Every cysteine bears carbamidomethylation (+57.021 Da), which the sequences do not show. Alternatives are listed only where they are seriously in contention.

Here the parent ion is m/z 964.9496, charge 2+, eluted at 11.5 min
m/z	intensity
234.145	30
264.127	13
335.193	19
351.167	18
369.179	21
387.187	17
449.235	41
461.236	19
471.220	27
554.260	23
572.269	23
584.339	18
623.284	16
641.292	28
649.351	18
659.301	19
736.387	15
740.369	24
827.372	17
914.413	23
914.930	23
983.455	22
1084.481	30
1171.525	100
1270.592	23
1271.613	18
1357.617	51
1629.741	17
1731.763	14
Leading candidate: TPTSGQSVSTCSSK[+72.0211]NTSK
ID confidence: fairly confident, 90%
Modified residues: lactylation on K14; Formula: C75H129N23O34S; Share of listed intensity explained: 75%; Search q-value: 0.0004; Protein: UPF0711 protein C18orf21 (C18orf21, Q32NC0); Measured neutral mass: 1927.885 Da; Order taken from the database: P2-T3, G5-Q6, C11-S12, S17-K18
Annotated peaks:
234.15 y2
335.19 y3
369.18 b4-H2O
387.19 b4
449.24 y4
471.22 int(PTSGQ)
554.26 b6-H2O
572.27 b6
641.29 b7-H2O
649.35 y5
659.30 b7
736.39 y6
914.41 y17++
983.46 y8
1084.48 y9
1171.53 y10
1270.59 y11
1357.62 y12
1629.74 y15

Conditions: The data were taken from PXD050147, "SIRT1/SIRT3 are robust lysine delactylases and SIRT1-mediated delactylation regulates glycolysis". The sample was obtained from Homo sapiens. Proteins were subjected to digestion with trypsin. Data were collected with HCD fragmentation on Q Exactive HF.